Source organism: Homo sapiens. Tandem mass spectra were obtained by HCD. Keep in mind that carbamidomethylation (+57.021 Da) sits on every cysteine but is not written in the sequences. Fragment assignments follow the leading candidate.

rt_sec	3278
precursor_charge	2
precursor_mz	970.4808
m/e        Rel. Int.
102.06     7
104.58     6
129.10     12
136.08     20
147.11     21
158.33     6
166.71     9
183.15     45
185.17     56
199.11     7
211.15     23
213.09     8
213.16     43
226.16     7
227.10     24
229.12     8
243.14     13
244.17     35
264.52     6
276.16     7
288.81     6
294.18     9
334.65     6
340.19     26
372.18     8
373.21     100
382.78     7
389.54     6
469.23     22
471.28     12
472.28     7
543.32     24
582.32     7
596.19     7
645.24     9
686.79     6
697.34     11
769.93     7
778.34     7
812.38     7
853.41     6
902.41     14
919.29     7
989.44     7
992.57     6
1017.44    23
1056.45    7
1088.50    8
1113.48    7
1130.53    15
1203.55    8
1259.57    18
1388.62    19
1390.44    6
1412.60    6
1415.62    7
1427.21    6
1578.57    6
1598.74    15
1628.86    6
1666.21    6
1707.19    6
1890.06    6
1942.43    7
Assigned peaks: {"y3+": 373.21, "a2+": 185.17, "internal-PL-CO": 183.15, "b2+": 213.16, "internal-EPL": 340.19, "internal-EP": 227.10, "y5+": 543.32, "internal-PL": 211.15, "y9+": 1017.44, "internal-EPLE": 469.23, "y1+": 147.11, "y12+": 1388.62, "y11+": 1259.57, "y10+": 1130.53, "y14+": 1598.74, "y8+": 902.41, "internal-LE": 243.14, "y1-H2O+": 129.10, "internal-PLEQ[+0.9840]LD": 697.34, "internal-VE": 229.12, "internal-LEQ[+0.9840]": 372.18, "imm E": 102.06, "internal-PLEQ[+0.9840]L": 582.32, "internal-EP-CO": 199.11, "y2+": 276.16}
Sequences that fit: {"IVEPLEQ[+0.9840]LDDEDGLPEK": 0.99}
PTMs: deamidation on Q7 | Chemical formula: C84H134N18O34 | Precursor mass error: +8.3 ppm | Explained intensity: 65% | Protein: Splicing factor, proline- and glutamine-rich (SFPQ, P23246) | Location: 446-462